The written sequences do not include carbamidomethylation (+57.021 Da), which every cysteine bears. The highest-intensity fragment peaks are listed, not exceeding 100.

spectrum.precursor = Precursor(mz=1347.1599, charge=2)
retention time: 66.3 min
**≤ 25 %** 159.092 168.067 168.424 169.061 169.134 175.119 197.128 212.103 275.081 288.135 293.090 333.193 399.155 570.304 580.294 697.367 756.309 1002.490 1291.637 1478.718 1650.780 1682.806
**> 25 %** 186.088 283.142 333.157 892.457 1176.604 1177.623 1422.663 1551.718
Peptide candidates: {"GQFIPVGGTWVEMDGNIPSGESFIR": "good"}
Mods: none | Molecular formula: C121H181N31O37S | Monoisotopic mass: 2692.2955 Da | Precursor error: +3.6 ppm | Bond coverage: 9 of 24 | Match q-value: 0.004 | Neutral mass: 2692.305 Da
Labelled peaks:
175.119: y1
892.457: y8
1176.604: y11
1291.637: y12
1422.663: y13
1551.718: y14
1650.780: y15
186.088: b2
333.157: b3
169.061: b2-NH3
169.134: internal-PV-CO
197.128: internal-PV
288.135: internal-TW
159.092: imm W

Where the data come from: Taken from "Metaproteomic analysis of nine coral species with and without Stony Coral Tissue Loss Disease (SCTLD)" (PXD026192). Conditions of this sample: organism: Meandrina meandrites; material: coral nubbin (tissue with skeleton). Cleaved with trypsin. Analysis was carried out on Orbitrap Fusion Lumos.